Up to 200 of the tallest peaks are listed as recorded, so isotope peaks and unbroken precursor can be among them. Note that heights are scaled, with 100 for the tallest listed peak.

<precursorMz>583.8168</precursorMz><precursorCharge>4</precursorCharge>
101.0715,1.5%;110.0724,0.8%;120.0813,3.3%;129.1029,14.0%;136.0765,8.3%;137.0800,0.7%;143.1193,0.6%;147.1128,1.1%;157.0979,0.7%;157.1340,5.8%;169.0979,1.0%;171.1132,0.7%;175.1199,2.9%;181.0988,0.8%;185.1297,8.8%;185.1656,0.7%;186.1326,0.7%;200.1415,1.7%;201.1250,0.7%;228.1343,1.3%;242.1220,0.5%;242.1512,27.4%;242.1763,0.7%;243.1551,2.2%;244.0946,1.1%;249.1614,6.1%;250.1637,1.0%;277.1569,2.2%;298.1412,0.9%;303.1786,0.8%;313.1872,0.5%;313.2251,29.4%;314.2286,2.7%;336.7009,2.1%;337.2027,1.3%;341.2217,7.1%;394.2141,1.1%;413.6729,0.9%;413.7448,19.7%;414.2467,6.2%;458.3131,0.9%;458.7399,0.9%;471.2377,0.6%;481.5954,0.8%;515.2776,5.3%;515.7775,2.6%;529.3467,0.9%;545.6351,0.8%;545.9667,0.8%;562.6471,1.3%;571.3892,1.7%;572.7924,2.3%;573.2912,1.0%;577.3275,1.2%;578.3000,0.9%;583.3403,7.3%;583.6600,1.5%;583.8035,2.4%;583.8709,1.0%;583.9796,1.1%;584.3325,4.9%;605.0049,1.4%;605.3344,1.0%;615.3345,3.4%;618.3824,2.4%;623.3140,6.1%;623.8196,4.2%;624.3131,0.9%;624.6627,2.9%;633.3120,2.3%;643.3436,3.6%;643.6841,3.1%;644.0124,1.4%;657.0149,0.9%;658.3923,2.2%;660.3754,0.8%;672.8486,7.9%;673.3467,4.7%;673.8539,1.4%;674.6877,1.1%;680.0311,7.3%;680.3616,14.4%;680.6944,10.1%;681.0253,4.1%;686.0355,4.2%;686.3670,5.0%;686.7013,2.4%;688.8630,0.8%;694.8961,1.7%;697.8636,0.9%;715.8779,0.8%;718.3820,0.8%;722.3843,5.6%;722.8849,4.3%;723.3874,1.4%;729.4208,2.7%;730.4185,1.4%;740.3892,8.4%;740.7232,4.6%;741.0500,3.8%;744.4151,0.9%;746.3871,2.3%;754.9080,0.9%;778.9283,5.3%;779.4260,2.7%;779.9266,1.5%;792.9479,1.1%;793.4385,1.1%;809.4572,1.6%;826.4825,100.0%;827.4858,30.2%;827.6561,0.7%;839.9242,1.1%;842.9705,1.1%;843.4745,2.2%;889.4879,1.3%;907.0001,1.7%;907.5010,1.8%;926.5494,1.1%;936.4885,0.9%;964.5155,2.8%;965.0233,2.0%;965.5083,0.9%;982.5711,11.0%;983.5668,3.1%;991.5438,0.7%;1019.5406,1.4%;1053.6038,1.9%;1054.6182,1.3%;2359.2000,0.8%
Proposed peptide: LYQDGAKLVVTDIEDNNLRR (99%)
Modifications: none; Explained intensity: 31%; Bonds covered: 15 of 19; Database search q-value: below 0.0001; Species: Acididesulfobacillus acetoxydans
Ion assignments: 175.12 -> y1 | 336.70 -> y5^2 | 394.21 -> y6^2 | 458.74 -> y7^2 | 515.28 -> y8^2 | 572.79 -> y9^2 | 623.31 -> y10^2 | 672.85 -> y11^2 | 722.38 -> y12^2 | 778.93 -> y13^2 | 842.97 -> y14^2 | 907.00 -> y16^2 | 605.00 -> y16^3 | 964.52 -> y17^2 | 643.34 -> y17^3 | 686.04 -> y18^3 | 740.39 -> y19^3 | 277.16 -> b2 | 889.49 -> b8 | 1019.54 -> y18-18^2 | 249.16 -> a2 | 244.09 -> internal DGA | 313.23 -> internal AKL | 101.07 -> Imm-Q | 136.08 -> Imm-Y | 137.08 -> Imm-Y iso1 | 250.16 -> a2 iso1 | 314.23 -> internal AKL iso1 | 337.20 -> y5^2 iso1 | 515.78 -> y8^2 iso1 | 573.29 -> y9^2 iso1 | 605.33 -> y16^3 iso1 | 623.82 -> y10^2 iso1 | 643.68 -> y17^3 iso1 | 644.01 -> y17^3 iso2 | 673.35 -> y11^2 iso1 | 673.85 -> y11^2 iso2 | 686.37 -> y18^3 iso1 | 686.70 -> y18^3 iso2 | 722.88 -> y12^2 iso1 | 723.39 -> y12^2 iso2 | 740.72 -> y19^3 iso1 | 779.43 -> y13^2 iso1 | 779.93 -> y13^2 iso2 | 843.47 -> y14^2 iso1 | 907.50 -> y16^2 iso1 | 965.02 -> y17^2 iso1
Probable second peptide in the scan: LAGVPAELLQR, 2+, precursor 583.85. Ions: 185.13 -> b2 | 242.15 -> b3 | 303.18 -> y2 | 341.22 -> b4 | 529.35 -> y4 | 658.39 -> y5 | 826.48 -> y7 | 982.57 -> y9 | 1053.60 -> y10

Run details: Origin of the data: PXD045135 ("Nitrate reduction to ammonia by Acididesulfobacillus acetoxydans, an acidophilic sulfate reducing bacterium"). Derived from Acididesulfobacillus acetoxydans. The peptides result from digestion with trypsin. The peptide ions were fragmented by HCD; the mass spectrometer was Orbitrap Exploris 480.